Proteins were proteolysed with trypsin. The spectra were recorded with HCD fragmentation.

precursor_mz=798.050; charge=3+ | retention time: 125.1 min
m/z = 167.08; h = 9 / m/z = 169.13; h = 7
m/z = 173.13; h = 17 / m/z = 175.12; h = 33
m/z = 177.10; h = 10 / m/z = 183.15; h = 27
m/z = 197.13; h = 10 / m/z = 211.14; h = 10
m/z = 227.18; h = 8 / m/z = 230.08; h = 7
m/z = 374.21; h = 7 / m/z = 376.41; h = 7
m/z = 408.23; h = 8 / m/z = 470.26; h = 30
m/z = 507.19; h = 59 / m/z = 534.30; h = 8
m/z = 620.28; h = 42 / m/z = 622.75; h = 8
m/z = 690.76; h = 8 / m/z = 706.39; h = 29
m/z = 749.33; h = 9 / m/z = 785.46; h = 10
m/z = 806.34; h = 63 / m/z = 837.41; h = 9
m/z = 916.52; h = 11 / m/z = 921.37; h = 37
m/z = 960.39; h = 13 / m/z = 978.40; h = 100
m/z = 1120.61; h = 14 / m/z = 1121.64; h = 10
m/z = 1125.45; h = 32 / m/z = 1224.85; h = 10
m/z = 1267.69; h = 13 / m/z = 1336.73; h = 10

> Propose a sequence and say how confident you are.
KFFPSVPLFGFFGN[+0.9840]GEIGC[+57.0215]DR (near certain, 99%)

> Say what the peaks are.
y(9): 978.40
y(7): 806.34
y(4): 507.19
y(5): 620.28
y(8): 921.37
y(1): 175.12
y(10): 1125.45
b(6): 706.39
internal PL-CO: 183.15
b(10): 1120.61
y(9)-H2O: 960.39
b(11): 1267.69
b(8): 916.52
internal VP: 197.13
internal PL: 211.14
y(6): 749.33
internal VP-CO: 169.13

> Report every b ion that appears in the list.
b6, b8, b10 and b11.